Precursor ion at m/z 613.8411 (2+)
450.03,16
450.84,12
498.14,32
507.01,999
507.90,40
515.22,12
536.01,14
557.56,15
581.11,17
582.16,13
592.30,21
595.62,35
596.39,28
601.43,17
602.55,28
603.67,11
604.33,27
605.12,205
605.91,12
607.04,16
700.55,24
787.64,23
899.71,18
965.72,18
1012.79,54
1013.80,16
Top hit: LTPQSPEVISR (confidence 0.99)
Molecular formula: C53H91N15O18; Theoretical neutral mass: 1225.6667 Da; Intensity explained: 79%; Backbone bonds with an ion: 3 of 10; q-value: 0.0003; Neutral mass: 1225.668 Da
Fragment matches: 498.14 [y9-H2O++], 507.01 [y9++], 605.12 [prec-H2O++], 700.55 [y6], 787.64 [y7], 1012.79 [y9], 1013.80 [y9 iso1]

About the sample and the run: The sample was prepared from Selaginella moellendorffii. Sample details: run type: fraction series; material: green tissue; extract: native protein extract, size exclusion chromatography; fraction: SEC fraction 06. Digestion was done with trypsin. For these measurements the instrument was Orbitrap Fusion Lumos. Fragment tolerance: 0.5 m/z.